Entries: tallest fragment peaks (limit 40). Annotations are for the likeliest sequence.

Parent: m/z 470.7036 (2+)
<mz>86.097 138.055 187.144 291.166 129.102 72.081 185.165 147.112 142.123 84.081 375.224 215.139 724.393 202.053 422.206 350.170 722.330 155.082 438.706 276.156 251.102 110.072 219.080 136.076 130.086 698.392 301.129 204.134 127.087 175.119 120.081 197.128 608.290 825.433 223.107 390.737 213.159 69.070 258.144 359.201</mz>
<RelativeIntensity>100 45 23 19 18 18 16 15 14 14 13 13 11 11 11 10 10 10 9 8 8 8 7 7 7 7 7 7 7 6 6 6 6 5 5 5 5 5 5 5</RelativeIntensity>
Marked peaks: y_1 +K (147.112), y_2 +G (204.134), y_3 +S (291.166), y_4 +M (422.206), y_5 +W (608.290), y_6 +N (722.330), b_2 +AM[Oxidation] (219.080), y_1-H2O (129.102), y_1-NH3 (130.086), b_2-CH4SO (155.082), p-CH4SO 2+ (438.706), K-NH3 immonium (84.081)
Peptide call: AM[Oxidation]NWMSGK - very strong
Mods: oxidation on M2
Monoisotopic mass: 939.3943 Da
Explained intensity: 26%
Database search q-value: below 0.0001
Protein: ATP-dependent 6-phosphofructokinase, muscle type (Pfkm, P47857)
Residues: 683-690
Organism: Mus musculus

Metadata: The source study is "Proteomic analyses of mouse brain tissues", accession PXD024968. The sample comes from Mus musculus. Enzymatic digestion was performed using trypsin. The mass spectrometer used was Q Exactive HF, with HCD as the fragmentation method.